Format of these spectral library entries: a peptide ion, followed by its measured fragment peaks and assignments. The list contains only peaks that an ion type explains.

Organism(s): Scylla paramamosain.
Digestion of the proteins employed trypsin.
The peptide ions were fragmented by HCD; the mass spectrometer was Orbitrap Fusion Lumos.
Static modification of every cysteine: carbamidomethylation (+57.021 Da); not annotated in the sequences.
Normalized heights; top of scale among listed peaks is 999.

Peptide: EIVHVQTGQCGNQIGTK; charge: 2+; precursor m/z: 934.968
101.071 63 imm Q
110.071 999 imm H
129.102 229 y1-18
130.086 93 y1-17
133.043 86 imm C(cam)
147.113 179 y1
159.076 43 int. TG
186.087 55 int. GQ
209.140 319 int. VH-28
215.139 308 a2
218.059 36 int. CG
225.123 48 b2-18
228.134 42 int. VQ
230.150 45 y2-18
237.134 336 int. VH
243.108 45 int. NQ
243.134 141 b2
248.160 75 y2
287.134 87 int. QTG
287.171 49 y3-18
300.130 41 int. GNQ
305.182 192 y3
332.102 121 int. CGN
336.203 87 int. VHV
418.266 86 y4
451.266 116 a4
460.160 73 int. QCGN
461.250 131 b4-18
479.260 260 b4
529.297 36 y5-17
550.334 49 a5
578.328 109 b5
992.517 36 b9
P(correct): 0.99